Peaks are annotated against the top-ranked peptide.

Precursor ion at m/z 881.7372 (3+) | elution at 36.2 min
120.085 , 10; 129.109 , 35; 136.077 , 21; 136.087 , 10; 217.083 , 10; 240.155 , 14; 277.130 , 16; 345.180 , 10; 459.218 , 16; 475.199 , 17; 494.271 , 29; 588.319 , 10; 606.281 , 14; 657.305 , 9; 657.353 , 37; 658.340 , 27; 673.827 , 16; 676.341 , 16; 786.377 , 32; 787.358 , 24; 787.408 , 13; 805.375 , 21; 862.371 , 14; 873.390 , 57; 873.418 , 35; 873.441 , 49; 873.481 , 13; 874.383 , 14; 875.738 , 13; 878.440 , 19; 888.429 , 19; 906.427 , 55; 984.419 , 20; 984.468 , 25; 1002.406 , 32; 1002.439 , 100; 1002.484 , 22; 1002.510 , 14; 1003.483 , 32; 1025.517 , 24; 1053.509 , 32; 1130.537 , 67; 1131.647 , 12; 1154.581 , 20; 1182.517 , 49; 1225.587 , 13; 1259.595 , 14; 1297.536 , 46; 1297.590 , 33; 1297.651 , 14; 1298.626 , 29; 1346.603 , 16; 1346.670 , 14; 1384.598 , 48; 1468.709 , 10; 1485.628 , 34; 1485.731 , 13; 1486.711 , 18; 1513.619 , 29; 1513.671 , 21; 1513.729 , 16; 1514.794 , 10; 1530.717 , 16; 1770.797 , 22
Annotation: {"136.077": "imm(Y)", "217.083": "internal SE", "345.180": "internal SEK", "494.271": "y4", "657.353": "y5", "673.827": "y11 2+", "786.377": "y6", "787.358": "b7-H2O", "805.375": "b7", "873.418": "y7", "875.738": "precursor-H2O 3+", "878.440": "a8", "888.429": "b8-H2O", "906.427": "b8", "984.419": "y8-H2O", "1002.439": "y8", "1053.509": "b9", "1130.537": "y9", "1182.517": "b10", "1259.595": "y10", "1297.590": "b11", "1346.603": "y11", "1384.598": "b12", "1485.628": "a13", "1513.619": "b13", "1770.797": "b15"}
Proposed sequence: [Acetyl]-AYGDRVTTFEDSEKESEYGYVR, probability 0.99
Mods: acetylation on the N-terminus
Elemental formula: C115H167N29O43
Calculated mass: 2642.1773 Da
Mass error: +4.7 ppm
Matched intensity: 52%
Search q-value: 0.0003

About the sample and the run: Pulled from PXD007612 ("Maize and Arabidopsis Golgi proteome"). The study's record names Arabidopsis thaliana and Zea mays. Sucrose-gradient flotation centrifugation of membranes, optional free-flow electrophoresis fractionation, acetone precipitation, overnight trypsin digestion; nanoLC on C18 ChromXP trap and analytical columns (120 min) coupled to a TripleTOF 5600 plus. Cleavage enzyme: trypsin. Instrument of acquisition: TripleTOF 5600.